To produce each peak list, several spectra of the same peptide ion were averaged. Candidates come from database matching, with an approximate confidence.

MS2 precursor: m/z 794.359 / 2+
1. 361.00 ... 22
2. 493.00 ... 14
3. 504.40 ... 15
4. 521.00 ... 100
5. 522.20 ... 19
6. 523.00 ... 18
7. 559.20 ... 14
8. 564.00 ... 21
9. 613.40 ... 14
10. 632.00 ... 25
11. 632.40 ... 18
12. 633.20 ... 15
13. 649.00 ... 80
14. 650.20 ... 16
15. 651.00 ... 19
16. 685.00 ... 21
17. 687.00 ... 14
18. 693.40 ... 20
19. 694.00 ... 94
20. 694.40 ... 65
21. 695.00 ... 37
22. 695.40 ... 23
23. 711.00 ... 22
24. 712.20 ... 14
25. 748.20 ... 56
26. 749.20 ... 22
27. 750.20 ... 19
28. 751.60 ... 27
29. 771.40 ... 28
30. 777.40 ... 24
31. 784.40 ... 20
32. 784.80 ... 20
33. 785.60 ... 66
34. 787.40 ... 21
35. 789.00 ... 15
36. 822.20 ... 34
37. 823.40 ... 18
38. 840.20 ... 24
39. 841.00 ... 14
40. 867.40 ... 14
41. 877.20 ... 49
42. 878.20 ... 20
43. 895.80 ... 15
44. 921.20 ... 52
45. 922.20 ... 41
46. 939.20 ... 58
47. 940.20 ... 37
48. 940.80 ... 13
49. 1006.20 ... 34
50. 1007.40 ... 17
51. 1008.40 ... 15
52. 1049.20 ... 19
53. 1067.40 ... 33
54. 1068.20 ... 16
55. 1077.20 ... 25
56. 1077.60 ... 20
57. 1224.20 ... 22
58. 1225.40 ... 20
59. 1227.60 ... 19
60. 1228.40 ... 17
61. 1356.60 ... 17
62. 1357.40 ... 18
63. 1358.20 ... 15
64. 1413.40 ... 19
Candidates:
1. TVYFAEEVQC[+57.0215]EGR (99%)
Chemical formula: C68H102N18O24S | Bond coverage: 10 of 12 | Order taken from the database: T1-V2, E11-G12
Matched peaks: 361.00: y3+ | 521.00: y4+ | 649.00: y5+ | 748.20: y6+ | 877.20: y7+ | 1006.20: y8+ | 1077.20: y9+ | 1224.20: y10+ | 694.00: y11++ | 711.00: b6+ | 840.20: b7+ | 939.20: b8+ | 1067.40: b9+ | 1413.40: b12+ | 632.00: y5-NH3+ | 493.00: b4-H2O+ | 564.00: b5-H2O+ | 822.20: b7-H2O+ | 921.20: b8-H2O+ | 1049.20: b9-H2O+ | 749.20: y6+ M+1 | 878.20: y7+ M+1 | 940.20: b8+ M+1

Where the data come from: The material is from Danio rerio. Dissociation method: CID. Low-resolution MS/MS; allow 0.5 m/z on fragment masses.